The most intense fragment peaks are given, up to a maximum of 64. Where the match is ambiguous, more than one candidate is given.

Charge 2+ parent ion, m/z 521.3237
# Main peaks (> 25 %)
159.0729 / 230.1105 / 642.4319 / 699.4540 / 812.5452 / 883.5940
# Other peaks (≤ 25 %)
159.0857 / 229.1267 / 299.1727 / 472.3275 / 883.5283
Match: SAALGGLLLAR [90%]
Calculated monoisotopic mass: 1040.6342 Da; Error: -1.3 ppm; Intensity explained: 76%; Protein match: Uncharacterized protein (CHLRE_07g349200v5, A0A2K3DL49); Position in protein: 113-123; Taxon: Chlamydomonas reinhardtii; Peptide ends: one end was not made by the enzyme; Residues the ladder does not order: S1-A3, G6-L7, L8-R11
Annotation: 229.13: y(2)-NH3, 230.11: b(3), 299.17: internal-ALGG, 472.33: y(4), 642.43: y(6), 699.45: y(7), 812.55: y(8)

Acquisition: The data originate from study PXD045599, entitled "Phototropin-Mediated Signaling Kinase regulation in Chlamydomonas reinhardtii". The sample was prepared from Chlamydomonas reinhardtii. The proteins underwent trypsin digestion. Data were collected on TripleTOF 5600.